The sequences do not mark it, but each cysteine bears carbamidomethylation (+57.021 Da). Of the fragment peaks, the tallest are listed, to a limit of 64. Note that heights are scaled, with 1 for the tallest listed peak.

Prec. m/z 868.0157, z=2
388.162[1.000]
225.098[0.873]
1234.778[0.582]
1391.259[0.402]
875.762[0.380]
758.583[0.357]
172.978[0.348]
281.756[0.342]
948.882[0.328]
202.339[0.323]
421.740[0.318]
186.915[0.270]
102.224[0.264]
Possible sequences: {"SHYIPGVPLTVVVVVR": 0.60}
Measured neutral mass: 1734.017 Da
Marked peaks:
* 1234.78 = y12
* 225.10 = b2
* 388.16 = b3

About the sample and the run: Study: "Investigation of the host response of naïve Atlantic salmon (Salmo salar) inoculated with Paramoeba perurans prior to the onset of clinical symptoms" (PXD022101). In terms of species, the sample is from Salmo salar. Sample details: material: blood serum. Proteins were digested with trypsin. Instrument: Q Exactive, HCD.